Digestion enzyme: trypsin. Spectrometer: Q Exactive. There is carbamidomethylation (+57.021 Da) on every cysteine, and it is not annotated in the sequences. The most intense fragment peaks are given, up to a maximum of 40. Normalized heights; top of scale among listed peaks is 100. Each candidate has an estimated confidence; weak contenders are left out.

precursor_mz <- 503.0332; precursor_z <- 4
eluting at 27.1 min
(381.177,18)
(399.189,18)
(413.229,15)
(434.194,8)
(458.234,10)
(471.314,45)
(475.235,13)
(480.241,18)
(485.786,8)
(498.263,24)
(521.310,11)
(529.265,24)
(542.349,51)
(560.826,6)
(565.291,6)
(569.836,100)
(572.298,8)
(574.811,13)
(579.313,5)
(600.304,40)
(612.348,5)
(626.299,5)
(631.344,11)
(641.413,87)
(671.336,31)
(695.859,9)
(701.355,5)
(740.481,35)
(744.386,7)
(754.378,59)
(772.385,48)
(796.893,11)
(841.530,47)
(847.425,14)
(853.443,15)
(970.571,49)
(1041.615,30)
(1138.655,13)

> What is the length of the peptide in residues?
Number of residues: 20.

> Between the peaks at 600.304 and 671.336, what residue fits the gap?
The peaks are 71.032 apart, matching alanine (A) with residue mass 71.037.

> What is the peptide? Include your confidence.
KDDVAAATVPAETVVAPAKR (0.99)

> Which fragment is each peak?
m/z 569.836: y11 2+
m/z 641.413: y6
m/z 754.378: b8-H2O
m/z 542.349: y5
m/z 970.571: y9
m/z 772.385: b8
m/z 841.530: y8
m/z 471.314: y4
m/z 600.304: b6
m/z 740.481: y7
m/z 671.336: b7
m/z 1041.615: y10
m/z 529.265: b5
m/z 399.189: int PAET
m/z 853.443: b9-H2O
m/z 1138.655: y11
m/z 521.310: y10 2+
m/z 458.234: b4
m/z 485.786: y9 2+
m/z 560.826: y11-H2O 2+
m/z 612.348: b19 3+

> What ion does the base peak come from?
m/z 569.836 is due to y11 2+, that is, the last 11 residues (PAETVVAPAKR), charge 2+.